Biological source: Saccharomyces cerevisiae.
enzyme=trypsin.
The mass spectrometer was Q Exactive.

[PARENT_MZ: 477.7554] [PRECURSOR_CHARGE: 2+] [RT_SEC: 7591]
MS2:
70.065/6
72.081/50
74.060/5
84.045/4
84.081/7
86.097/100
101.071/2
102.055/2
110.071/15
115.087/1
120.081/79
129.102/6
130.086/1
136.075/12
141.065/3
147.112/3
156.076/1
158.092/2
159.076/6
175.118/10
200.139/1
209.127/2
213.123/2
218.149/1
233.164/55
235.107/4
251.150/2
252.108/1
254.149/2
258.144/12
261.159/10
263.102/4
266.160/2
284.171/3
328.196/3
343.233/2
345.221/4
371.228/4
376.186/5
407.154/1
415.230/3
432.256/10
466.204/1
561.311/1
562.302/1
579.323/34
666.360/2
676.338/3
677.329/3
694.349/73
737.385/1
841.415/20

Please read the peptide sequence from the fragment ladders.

In neutral form, the 2+ precursor at m/z 477.7554 has a mass of 953.496 Da.

y ladder as read from the C-terminus, with water plus a proton (19.018) as the base:
y1 175.118: +156.100 = R
y3 345.221: +170.103 = possibly A + V, or G + L/I
y4 432.256: +87.035 = S
y5 579.323: +147.067 = F
y6 694.349: +115.026 = D
y7 841.415: +147.066 = F
Delta (MH+ - last y): 113.09 = L/I

b series | from N-terminus | start H+ (1.007):
b2 261.159: +260.152 = possibly F + L/I
b3 376.186: +115.027 = D

What the steps support is LFDFS(170.103 Da)R; they leave the rest open. I and L are not distinguished.

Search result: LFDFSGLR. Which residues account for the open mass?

170.103: GL, 170.106 by calculation
Whole peptide: calculated 953.497 Da, measured 953.496.

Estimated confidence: secure
Ion assignments: 86.097 imm(L/I) | 120.081 imm(F) | 158.092 y1-NH3 | 175.118 y1 | 233.164 a2 | 235.107 internal FS | 258.144 internal SGL | 261.159 b2 | 263.102 internal FD | 328.196 y3-NH3 | 345.221 y3 | 376.186 b3 | 407.154 internal DFSG | 415.230 y4-NH3 | 432.256 y4 | 561.311 y5-H2O | 579.323 y5 | 676.338 y6-H2O | 677.329 y6-NH3 | 694.349 y6 | 841.415 y7